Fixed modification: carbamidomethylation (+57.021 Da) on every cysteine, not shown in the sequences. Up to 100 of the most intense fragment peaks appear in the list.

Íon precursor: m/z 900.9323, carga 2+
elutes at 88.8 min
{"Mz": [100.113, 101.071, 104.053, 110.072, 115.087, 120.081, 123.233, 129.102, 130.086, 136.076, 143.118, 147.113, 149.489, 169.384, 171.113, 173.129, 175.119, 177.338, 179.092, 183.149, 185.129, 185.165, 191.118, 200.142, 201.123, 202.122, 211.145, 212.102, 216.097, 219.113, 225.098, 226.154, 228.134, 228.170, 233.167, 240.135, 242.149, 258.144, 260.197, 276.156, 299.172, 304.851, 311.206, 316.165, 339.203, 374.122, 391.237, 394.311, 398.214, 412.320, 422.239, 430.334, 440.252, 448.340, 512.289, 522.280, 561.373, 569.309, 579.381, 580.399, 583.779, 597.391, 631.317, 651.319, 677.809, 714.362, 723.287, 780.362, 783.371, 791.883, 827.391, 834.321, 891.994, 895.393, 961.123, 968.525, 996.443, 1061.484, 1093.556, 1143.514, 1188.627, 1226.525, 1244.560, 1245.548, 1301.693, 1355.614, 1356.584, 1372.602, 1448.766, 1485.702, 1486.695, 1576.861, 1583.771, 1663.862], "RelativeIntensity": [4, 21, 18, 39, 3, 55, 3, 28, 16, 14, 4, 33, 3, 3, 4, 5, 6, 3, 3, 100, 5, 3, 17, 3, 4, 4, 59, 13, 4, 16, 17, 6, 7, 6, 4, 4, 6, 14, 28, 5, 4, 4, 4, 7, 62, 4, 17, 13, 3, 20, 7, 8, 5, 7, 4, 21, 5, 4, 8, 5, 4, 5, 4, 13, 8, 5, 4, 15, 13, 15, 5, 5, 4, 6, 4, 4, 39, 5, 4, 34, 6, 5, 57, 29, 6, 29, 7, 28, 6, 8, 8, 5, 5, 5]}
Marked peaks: {"147.113": "y1", "260.197": "y2", "391.237": "y3", "522.280": "y4", "651.319": "y5", "780.362": "y6", "895.393": "y7", "996.443": "y8", "1143.514": "y9", "1244.560": "y10", "1372.602": "y11", "1485.702": "y12", "791.883": "y13²⁺", "827.391": "y14²⁺", "219.113": "b2", "316.165": "b3", "129.102": "y1-H2O", "130.086": "y1-NH3", "1226.525": "y10-H2O", "677.809": "y11-H2O²⁺", "783.371": "y13-NH3²⁺", "191.118": "a2", "339.203": "int(PLQ)", "374.122": "int(DEE)", "440.252": "int(PLQT)", "101.071": "immonium Q", "104.053": "immonium M", "120.081": "immonium F", "1486.695": "y12 iso1"}
Ranked matches:
1. FAPLQTFTDEEMMIK (99%)
Modified residues: none
Elemental formula: C81H125N17O25S2
Monoisotopic mass: 1799.8474 Da
Precursor mass error: +1.5 ppm
Explained intensity: 50%
Organism: Homo sapiens
Precursor neutral mass: 1799.850 Da
Stretches of unproven order: none

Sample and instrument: Organism of origin: Homo sapiens. Conditions of this sample: material: liver tissue; method: LC-MS/MS, Q Exactive HF. Spectra were acquired by HCD fragmentation.